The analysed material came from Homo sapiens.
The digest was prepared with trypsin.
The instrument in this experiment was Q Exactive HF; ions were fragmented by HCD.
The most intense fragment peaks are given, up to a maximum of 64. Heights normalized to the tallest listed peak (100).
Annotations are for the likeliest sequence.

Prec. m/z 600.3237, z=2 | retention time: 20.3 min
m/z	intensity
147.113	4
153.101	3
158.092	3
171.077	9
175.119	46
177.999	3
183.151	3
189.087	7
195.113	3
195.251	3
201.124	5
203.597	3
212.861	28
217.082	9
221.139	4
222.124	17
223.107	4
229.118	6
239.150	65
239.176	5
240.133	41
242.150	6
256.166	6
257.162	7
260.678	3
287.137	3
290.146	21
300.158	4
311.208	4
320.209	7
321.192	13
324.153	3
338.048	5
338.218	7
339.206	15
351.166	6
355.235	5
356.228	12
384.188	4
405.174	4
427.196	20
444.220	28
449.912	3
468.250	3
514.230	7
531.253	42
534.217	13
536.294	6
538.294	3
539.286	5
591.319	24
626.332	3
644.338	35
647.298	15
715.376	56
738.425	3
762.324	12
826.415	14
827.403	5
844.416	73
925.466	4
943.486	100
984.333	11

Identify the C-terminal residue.
The residue is arginine (R).

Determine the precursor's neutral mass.
Applying (m/z − 1.00728) × 2 yields 1198.633 Da.

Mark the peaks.
y1 = 175.119 | y2 = 290.146 | y4 = 444.220 | y5 = 531.253 | y6 = 644.338 | y7 = 715.376 | y8 = 844.416 | y9 = 943.486 | y10++ = 536.294 | b2 = 257.162 | b3 = 356.228 | y1-NH3 = 158.092 | y4-NH3 = 427.196 | y5-NH3 = 514.230 | y6-H2O = 626.332 | b2-H2O = 239.150 | b2-NH3 = 240.133 | b3-H2O = 338.218 | b3-NH3 = 339.206 | b4-NH3 = 468.250 | b5-H2O = 538.294 | b5-NH3 = 539.286 | precursor-H2O++ = 591.319 | int. LS = 201.124 | int. VE = 229.118 | int. VEA = 300.158

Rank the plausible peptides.
QKVEALSPGDR
Confidence: secure

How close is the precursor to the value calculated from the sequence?
From the calculated m/z, 600.3226, an error of +1.9 ppm follows.

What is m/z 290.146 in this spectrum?
m/z 290.146 is y2: the last 2 residues (DR), charge 1+.

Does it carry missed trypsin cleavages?
n = 1; after K2.